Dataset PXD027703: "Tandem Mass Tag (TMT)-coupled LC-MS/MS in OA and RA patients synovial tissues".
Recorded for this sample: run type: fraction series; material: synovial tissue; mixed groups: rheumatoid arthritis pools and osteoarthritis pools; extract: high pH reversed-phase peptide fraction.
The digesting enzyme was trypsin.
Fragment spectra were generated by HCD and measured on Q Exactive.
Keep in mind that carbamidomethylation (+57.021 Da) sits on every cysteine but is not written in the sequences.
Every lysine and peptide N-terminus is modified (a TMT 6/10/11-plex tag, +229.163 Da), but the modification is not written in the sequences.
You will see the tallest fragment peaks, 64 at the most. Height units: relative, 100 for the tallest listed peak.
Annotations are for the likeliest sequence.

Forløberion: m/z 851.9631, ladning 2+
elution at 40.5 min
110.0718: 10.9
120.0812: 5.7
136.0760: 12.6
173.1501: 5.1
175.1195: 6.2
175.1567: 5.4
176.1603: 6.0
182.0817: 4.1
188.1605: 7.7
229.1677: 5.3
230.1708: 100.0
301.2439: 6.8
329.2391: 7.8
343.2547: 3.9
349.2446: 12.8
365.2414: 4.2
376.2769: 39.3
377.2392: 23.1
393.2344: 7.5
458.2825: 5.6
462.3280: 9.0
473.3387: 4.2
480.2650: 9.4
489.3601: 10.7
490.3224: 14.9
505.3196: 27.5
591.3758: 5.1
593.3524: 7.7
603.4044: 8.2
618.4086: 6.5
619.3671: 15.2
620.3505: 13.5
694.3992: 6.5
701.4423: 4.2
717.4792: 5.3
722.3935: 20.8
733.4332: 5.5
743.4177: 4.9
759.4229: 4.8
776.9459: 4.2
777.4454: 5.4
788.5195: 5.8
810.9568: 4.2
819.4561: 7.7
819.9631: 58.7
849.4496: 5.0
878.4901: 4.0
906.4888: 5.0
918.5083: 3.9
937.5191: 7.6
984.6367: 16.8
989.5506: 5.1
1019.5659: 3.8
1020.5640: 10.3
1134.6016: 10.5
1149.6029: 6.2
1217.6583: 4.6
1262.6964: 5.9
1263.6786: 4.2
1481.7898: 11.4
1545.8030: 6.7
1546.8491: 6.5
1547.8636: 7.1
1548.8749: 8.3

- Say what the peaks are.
  120.0812 immonium F; 230.1708 whole tag; 349.2446 a1+; 376.2769 y1+; 377.2392 b1+; 462.3280 a2+; 490.3224 b2+; 505.3196 y2+; 591.3758 a3+; 619.3671 b3+; 620.3505 y3+; 733.4332 y4+; 759.4229 b5-CH4SO+; 819.9631 prec-CH4SO++; 906.4888 b6-CH4SO+; 937.5191 y6+; 1020.5640 y7-CH4SO+; 1134.6016 b8-CH4SO+; 1149.6029 y8-CH4SO+

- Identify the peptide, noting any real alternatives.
  FIEM[Oxidation]GFIDEK
Reliability: almost certain

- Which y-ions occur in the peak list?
  y1, y2, y3, y4 and y6.

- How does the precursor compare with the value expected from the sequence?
  The calculated m/z equals 851.9599; accordingly, the error equals +3.7 ppm.

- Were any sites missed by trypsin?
  The peptide contains none.

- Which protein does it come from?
  Prolyl endopeptidase FAP (FAP, Q12884), residues 607 to 616.